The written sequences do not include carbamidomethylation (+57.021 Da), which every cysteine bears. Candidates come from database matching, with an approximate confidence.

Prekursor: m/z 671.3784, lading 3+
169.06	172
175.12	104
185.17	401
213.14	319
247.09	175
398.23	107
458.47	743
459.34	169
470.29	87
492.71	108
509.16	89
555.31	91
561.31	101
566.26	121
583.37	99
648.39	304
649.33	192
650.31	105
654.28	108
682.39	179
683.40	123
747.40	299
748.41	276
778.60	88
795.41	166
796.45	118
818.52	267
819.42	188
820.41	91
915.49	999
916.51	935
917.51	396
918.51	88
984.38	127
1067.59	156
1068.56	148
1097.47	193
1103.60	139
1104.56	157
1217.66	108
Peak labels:
- y1, 175.12
- a2, 185.17
- b2, 213.14
- y8²⁺, 458.47
- y9²⁺, 509.16
- y4, 561.31
- y5, 648.39
- y6, 747.40
- y7, 818.52
- y8, 915.49
- y10, 1103.60
Likeliest peptide: LVIGQN(deam)GILSTPAVSCIIR
How sure: leaning
Not ruled out: LVIGQ(deam)NGILSTPAVSCIIR (doubtful)
The fragments leave the site open.
From protein: Phosphoglucomutase-1 (PGM1, P36871) | Position in protein: 86-104 | Protein's organism: Homo sapiens

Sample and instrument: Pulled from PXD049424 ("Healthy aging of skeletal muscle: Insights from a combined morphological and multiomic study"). Source species: Homo sapiens. Recorded for this sample: material: skeletal muscle biopsy; clinical group: healthy (no neuromuscular disorder); extract: whole tissue protein lysate, tryptic digest. Enzymatic digestion was performed using trypsin. The peptide ions were fragmented by HCD; the mass spectrometer was Orbitrap Fusion Lumos. Fragments were measured at unit resolution, so match them within 0.5 m/z.